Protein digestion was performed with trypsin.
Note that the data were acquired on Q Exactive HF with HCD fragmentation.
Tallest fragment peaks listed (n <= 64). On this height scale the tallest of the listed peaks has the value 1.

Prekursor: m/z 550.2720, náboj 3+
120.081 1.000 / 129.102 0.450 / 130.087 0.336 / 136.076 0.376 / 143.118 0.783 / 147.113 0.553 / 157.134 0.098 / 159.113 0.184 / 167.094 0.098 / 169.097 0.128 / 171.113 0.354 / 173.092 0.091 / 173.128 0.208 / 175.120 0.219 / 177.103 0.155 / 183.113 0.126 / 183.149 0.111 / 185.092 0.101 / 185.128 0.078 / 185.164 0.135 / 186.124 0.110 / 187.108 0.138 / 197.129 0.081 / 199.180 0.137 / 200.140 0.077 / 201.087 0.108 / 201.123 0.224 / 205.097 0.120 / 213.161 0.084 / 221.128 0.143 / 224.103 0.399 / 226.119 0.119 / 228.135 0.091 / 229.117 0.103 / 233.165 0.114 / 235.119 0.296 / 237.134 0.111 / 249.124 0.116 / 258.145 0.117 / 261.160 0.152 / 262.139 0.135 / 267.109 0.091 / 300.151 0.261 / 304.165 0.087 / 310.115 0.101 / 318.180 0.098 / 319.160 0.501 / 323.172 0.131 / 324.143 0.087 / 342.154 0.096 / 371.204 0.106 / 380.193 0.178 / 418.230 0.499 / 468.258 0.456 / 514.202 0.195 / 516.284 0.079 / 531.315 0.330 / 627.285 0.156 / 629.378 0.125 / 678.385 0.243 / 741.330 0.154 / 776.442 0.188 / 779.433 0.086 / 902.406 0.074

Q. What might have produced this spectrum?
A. GFHGDLNETFLVGDK
Estimated confidence: very strong, 99%

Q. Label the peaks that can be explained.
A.
- 120.081: imm. F
- 147.113: y1
- 319.160: y3
- 418.230: y4
- 129.102: y1-18
- 130.087: y1-17
- 531.315: y5
- 678.385: y6
- 514.202: b5
- 627.285: b6
- 177.103: a2
- 741.330: b7
- 262.139: y2
- 205.097: b2
- 310.115: internal HGD
- 342.154: b3
- 324.143: b3-18
- 779.433: y7

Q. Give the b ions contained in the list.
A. b2, b3, b5, b6 and b7.

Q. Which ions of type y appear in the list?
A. y1, y2, y3, y4, y5, y6 and y7.